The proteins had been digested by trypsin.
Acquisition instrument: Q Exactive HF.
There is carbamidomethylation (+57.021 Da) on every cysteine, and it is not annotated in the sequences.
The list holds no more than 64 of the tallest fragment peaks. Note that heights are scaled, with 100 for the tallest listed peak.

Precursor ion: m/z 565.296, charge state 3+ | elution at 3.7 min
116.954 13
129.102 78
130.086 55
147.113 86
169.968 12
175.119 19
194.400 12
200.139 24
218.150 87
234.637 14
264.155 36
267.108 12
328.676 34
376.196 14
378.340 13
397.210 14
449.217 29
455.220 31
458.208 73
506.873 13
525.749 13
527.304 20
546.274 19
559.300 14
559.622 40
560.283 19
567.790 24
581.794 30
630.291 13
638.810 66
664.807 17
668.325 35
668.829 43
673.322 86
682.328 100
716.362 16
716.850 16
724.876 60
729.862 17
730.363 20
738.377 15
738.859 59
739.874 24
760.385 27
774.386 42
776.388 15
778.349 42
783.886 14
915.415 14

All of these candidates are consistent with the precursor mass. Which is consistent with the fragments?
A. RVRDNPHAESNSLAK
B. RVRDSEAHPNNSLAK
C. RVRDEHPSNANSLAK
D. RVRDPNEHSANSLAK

Choice C, RVRDEHPSNANSLAK.

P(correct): 99%
Fragment annotation:
b12^2	682.328
y2	218.150
b12-H2O^2	673.322
y1	147.113
y1-H2O	129.102
b11^2	638.810
b13^2	738.859
y1-NH3	130.086
b14^2	774.386
p-NH3^3	559.622
b4^2	264.155
b5^2	328.676
b10^2	581.794
y14-H2O^2	760.385
y2-H2O	200.139
b4	527.304
b13-NH3^2	730.363
b9^2	546.274
b13-H2O^2	729.862
b6-NH3	776.388
b6^2	397.210
b11-NH3^2	630.291
int(EH)	267.108